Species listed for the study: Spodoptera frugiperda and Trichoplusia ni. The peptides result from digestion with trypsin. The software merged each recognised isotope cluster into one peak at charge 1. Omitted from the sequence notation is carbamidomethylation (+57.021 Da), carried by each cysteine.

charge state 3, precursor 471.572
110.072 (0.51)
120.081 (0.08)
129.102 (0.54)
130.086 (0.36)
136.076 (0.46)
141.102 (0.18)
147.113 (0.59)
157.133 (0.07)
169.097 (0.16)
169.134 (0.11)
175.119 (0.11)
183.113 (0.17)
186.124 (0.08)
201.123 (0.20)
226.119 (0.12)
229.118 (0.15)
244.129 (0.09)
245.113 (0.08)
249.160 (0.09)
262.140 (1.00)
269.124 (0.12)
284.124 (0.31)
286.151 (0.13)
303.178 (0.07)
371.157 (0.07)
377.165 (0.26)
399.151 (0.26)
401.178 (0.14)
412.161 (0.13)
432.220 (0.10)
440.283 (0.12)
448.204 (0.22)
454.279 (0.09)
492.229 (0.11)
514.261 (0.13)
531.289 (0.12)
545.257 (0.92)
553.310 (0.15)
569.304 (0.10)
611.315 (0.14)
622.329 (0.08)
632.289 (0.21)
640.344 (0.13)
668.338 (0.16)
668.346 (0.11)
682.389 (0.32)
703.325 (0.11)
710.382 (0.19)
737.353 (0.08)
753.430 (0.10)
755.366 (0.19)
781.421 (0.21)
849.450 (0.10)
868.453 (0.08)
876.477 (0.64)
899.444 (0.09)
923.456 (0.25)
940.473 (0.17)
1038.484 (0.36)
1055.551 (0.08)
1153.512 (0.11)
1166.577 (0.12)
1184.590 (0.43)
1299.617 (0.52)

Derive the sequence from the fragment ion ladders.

Precursor record: m/z 471.572 | charge 3+ | neutral mass 1411.694 Da.

y series, read from the C-terminus, starting from water plus a proton (19.018):
y1 147.113: +128.095 = K
y2 262.140: +115.027 = D
y3 377.165: +115.025 = D
y4 448.204: +71.039 = A
y5 545.257: +97.053 = P
y6 632.289: +87.032 = S
y7 703.325: +71.036 = A
y9 899.444: +196.119 = a mass that would fit P + V
y10 1055.551: +156.107 = R
y11 1184.590: +129.039 = E
y12 1299.617: +115.027 = D
What remains between the final y ion and the whole peptide (MH+)? 113.08 = L/I

b series, read from the N-terminus, starting from a proton (1.007):
b2 229.118: +228.111 = a mass that would fit D + L/I, or E + V, or M + P
b4 514.261: +285.143 = a mass that would fit E + R, or V + W
b5 611.315: +97.054 = P
b6 710.382: +99.067 = V
b7 781.421: +71.039 = A
b8 868.453: +87.032 = S

LDERPVASPADDK, calculated mass 1411.694 Da, is the peptide that was matched. These steps cannot tell L from I.

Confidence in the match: 99%
Fragment assignments: 129.102 (y1-H2O); 130.086 (y1-NH3); 141.102 (int PA-CO); 147.113 (y1); 169.097 (int PA); 201.123 (a2); 229.118 (b2); 244.129 (y2-H2O); 245.113 (y2-NH3); 262.140 (y2); 284.124 (int PAD); 286.151 (int ER); 371.157 (int SPAD); 377.165 (y3); 399.151 (int PADD); 401.178 (int DER); 448.204 (y4); 514.261 (b4); 545.257 (y5); 611.315 (b5); 632.289 (y6); 682.389 (a6); 703.325 (y7); 710.382 (b6); 753.430 (a7); 781.421 (b7); 868.453 (b8); 899.444 (y9); 1055.551 (y10); 1166.577 (y11-H2O); 1184.590 (y11); 1299.617 (y12)